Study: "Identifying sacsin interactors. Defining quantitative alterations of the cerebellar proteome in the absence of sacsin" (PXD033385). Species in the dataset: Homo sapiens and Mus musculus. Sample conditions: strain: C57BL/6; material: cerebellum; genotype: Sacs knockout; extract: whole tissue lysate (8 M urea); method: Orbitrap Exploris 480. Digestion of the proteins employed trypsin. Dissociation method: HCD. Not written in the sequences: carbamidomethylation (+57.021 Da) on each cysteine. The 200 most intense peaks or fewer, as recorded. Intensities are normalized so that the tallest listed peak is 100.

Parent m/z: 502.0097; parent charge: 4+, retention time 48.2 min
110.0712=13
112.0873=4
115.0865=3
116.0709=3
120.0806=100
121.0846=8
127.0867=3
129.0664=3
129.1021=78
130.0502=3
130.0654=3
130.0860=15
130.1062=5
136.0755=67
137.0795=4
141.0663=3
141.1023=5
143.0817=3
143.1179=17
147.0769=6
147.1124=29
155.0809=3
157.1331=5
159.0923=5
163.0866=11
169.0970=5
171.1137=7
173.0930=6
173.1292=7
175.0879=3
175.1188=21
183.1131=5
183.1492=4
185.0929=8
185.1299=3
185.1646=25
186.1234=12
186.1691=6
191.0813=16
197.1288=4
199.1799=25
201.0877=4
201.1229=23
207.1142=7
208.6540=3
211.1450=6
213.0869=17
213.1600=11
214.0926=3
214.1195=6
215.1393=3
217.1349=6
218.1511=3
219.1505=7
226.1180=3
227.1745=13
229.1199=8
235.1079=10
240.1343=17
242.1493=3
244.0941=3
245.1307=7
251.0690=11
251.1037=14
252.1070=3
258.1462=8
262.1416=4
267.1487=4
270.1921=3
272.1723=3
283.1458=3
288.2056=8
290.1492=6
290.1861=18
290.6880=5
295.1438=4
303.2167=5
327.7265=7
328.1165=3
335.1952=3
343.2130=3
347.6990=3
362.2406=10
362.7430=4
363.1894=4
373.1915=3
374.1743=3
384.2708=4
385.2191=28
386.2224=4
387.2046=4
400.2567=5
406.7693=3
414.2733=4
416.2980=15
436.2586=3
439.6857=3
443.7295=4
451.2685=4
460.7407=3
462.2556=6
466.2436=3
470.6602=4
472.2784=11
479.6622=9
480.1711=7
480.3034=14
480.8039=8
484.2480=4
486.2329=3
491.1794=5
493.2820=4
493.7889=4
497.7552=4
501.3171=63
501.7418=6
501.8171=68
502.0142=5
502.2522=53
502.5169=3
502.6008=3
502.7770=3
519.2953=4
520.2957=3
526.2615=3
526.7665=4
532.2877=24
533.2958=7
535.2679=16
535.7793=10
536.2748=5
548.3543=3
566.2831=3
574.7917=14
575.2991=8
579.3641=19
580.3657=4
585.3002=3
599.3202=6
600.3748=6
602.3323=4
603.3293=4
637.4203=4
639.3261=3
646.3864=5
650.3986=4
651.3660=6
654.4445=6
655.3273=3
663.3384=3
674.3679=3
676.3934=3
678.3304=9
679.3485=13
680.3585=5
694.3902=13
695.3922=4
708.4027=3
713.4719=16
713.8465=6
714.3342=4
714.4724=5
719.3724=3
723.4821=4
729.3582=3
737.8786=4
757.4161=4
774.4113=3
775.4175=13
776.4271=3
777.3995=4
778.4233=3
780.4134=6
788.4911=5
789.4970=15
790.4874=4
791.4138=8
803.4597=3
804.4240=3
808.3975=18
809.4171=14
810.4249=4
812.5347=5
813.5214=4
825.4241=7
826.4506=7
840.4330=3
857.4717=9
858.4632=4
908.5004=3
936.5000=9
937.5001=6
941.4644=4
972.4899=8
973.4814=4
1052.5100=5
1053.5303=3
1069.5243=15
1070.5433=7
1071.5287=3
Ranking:
1) RLDFFEKPDYDYLRK (99%)
Mods: none | Formula: C94H137N23O26 | Theoretical neutral mass: 2004.0105 Da | Share of listed intensity explained: 36% | Bonds covered: 13 of 14 | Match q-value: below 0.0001 | Neutral mass: 2004.010 Da | Residues whose order the peaks leave open: R1-L2
Explained peaks:
  147.1124 y1+ +K
  303.2167 y2+ +R
  416.2980 y3+ +L
  208.6540 y3++
  579.3641 y4+ +Y
  290.1861 y4++
  694.3902 y5+ +D
  347.6990 y5++
  972.4899 y7+ +DY
  1069.5243 y8+ +P
  535.2679 y8++
  599.3202 y9++ +K
  270.1921 b2+ +RL
  385.2191 b3+ +D
  532.2877 b4+ +F
  679.3485 b5+ +F
  808.3975 b6+ +E
  936.5000 b7+ +K
  574.7917 b9++ +PD
  713.8465 b11++ +YD
  129.1021 y1-H2O+
  130.0860 y1-NH3+
  840.4330 y6-NH3+
  1052.5100 y8-NH3+
  526.2615 y8-H2O++
  526.7665 y8-NH3++
  655.3273 y10-NH3++
  127.0867 b2-NH3++
  566.2831 b9-NH3++
  651.3660 a5+
  908.5004 a7+
  497.7552 prec-NH3++++
  502.0142 prec++++
  491.1794 int(PDYD)
  112.0873 imm R-NH3
  120.0806 imm F
  136.0755 imm Y
  121.0846 imm F 13C
  137.0795 imm Y 13C
  290.6880 y4++ 13C
  386.2224 b3+ 13C
  533.2958 b4+ 13C
  580.3657 y4+ 13C
  695.3922 y5+ 13C
  937.5001 b7+ 13C